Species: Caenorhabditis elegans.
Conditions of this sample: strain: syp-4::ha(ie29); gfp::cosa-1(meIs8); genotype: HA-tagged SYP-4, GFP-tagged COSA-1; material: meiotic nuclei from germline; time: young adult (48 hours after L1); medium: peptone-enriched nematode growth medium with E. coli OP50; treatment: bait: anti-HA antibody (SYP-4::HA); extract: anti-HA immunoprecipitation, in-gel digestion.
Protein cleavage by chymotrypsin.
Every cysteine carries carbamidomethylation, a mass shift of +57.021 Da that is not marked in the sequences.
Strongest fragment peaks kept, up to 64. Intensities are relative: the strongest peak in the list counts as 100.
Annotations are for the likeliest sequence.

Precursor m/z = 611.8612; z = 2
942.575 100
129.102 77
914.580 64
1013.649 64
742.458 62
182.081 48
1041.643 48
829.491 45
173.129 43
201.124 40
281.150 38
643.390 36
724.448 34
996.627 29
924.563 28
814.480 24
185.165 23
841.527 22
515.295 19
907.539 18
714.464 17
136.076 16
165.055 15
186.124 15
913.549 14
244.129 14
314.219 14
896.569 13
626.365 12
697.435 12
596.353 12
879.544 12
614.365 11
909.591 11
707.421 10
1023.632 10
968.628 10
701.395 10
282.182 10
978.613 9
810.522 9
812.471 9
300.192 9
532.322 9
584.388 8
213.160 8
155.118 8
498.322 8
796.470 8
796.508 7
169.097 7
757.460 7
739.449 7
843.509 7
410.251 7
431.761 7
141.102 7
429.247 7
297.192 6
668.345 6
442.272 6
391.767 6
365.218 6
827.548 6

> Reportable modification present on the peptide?
Negative.

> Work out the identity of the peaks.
{"Imm-Y": 136.076, "b2-NH3": 169.097, "internal SL-CO": 173.129, "y1": 182.081, "internal LV-CO": 185.165, "b2": 186.124, "internal SL": 201.124, "internal LV": 213.160, "y2": 281.150, "internal VSL-H2O": 282.182, "b3-NH3": 297.192, "internal VSL": 300.192, "b3": 314.219, "b4-H2O": 410.251, "internal NSKV": 429.247, "b5": 515.295, "b6-NH3": 626.365, "b6": 643.390, "a7": 714.464, "b7-H2O": 724.448, "b7": 742.458, "b8-NH3": 812.471, "b8": 829.491, "a9": 914.580, "b9-H2O": 924.563, "b9": 942.575, "a10": 1013.649, "b10-H2O": 1023.632, "b10": 1041.643}

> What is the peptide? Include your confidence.
#1 KGKNSKVSLVY (prob. 0.99)

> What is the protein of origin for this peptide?
ATP synthase subunit beta, mitochondrial (atp-2, P46561), residues 268 to 278.